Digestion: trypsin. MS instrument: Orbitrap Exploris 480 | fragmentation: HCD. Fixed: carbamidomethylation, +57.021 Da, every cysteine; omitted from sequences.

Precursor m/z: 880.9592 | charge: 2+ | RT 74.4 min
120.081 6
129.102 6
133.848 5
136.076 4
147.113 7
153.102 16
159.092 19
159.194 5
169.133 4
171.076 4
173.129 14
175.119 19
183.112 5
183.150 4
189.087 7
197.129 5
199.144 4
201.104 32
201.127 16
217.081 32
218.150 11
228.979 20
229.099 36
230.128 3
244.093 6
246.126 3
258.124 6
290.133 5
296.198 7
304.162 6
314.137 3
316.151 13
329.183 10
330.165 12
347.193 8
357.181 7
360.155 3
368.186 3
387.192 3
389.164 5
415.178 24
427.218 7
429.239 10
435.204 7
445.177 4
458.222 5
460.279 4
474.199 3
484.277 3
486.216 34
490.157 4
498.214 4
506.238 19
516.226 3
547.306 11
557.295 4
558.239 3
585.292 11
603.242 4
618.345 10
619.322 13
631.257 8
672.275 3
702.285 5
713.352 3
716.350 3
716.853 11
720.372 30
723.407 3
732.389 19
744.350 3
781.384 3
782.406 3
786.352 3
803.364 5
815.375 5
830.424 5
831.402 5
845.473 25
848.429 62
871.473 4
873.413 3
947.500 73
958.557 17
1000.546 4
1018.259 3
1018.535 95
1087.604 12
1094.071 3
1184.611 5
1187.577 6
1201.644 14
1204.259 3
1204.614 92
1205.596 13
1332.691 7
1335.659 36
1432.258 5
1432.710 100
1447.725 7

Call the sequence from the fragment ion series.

Precursor neutral mass is 1759.904 Da (m/z 880.9592, charge state 2+).

y fragments, read from the C-terminus, starting with one water and one proton (19.018):
y1 147.113: +128.095 = K
y2 218.150: +71.037 = A
y3 347.193: +129.043 = E
y4 460.279: +113.086 = L/I
y5 547.306: +87.027 = S
y6 618.345: +71.039 = A
y7 732.389: +114.044 = N
y8 845.473: +113.084 = L/I
y9 958.557: +113.084 = L/I
y10 1087.604: +129.047 = E
y11 1201.644: +114.040 = N
y12 1332.691: +131.047 = M
y13 1447.725: +115.034 = D
Last y ion to whole peptide (MH+): 313.19 = residues left unassigned

The b ions, taken from the N-terminus, build up from a proton (1.007):
b2 201.127: +200.120 = possibly L/I + S, or T + V
b4 429.239: +228.112 = possibly D + L/I, or E + V, or M + P
b? 803.364: +374.125 = residues left unassigned

Given the precursor mass, the b ion at 201.127 and the y ion at 1447.725 break bonds that are 113.07 apart: L/I

These steps get as far as [gap 200.120]LDMNELLNASLEAK, leaving the gaps open. Leu and Ile weigh the same, so both are written L.

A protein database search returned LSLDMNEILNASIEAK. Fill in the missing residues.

200.120 Da is LS, whose residues add up to 200.116.
Its calculated mass is 1759.903 Da, and the precursor gives 1759.904.

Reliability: 99%
Annotation:
m/z 129.10: y1-H2O
m/z 147.11: y1
m/z 173.13: a2
m/z 183.11: b2-H2O
m/z 201.13: b2
m/z 218.15: y2
m/z 296.20: b3-H2O
m/z 329.18: y3-H2O
m/z 330.17: y3-NH3
m/z 347.19: y3
m/z 429.24: b4
m/z 460.28: y4
m/z 547.31: y5
m/z 618.35: y6
m/z 732.39: y7
m/z 803.36: b7
m/z 845.47: y8
m/z 958.56: y9
m/z 1087.60: y10
m/z 1184.61: y11-NH3
m/z 1201.64: y11
m/z 1332.69: y12
m/z 1447.73: y13